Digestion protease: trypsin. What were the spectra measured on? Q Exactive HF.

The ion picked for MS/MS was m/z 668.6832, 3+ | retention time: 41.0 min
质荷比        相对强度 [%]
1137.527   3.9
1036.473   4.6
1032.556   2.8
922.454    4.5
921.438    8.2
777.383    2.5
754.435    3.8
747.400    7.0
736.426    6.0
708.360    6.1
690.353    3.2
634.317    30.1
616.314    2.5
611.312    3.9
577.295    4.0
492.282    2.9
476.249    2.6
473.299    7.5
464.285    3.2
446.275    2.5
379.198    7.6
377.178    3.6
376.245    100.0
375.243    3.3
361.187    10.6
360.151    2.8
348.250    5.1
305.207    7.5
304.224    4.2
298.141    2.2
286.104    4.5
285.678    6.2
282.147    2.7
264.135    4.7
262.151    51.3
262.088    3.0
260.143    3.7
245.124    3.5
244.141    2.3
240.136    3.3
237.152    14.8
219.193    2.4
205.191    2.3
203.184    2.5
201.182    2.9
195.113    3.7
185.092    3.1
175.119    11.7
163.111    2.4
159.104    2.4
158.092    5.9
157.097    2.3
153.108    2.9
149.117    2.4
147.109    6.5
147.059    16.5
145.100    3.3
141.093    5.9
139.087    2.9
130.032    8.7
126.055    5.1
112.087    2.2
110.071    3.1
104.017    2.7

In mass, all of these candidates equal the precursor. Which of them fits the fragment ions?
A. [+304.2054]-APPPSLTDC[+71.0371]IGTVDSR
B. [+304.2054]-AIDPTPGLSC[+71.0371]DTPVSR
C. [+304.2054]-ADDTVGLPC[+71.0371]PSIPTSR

A, peptide [+304.2054]-APPPSLTDC[+71.0371]IGTVDSR.

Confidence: good, 90%
Fragment assignments:
175.119 y1
262.151 y2
377.178 y3
476.249 y4
577.295 y5
634.317 y6
747.400 y7
921.438 y8
1036.473 y9
1137.527 y10
376.245 b1
473.299 b2
754.435 b5
158.092 y1-NH3
244.141 y2-H2O
245.124 y2-NH3
360.151 y3-NH3
616.314 y6-H2O
736.426 b5-H2O
348.250 a1
157.097 internal-PS-CO
185.092 internal-PS
195.113 internal-PP
264.135 internal-PPS-H2O
282.147 internal-PPS
379.198 internal-PPPS
492.282 internal-PPPSL
112.087 imm R-NH3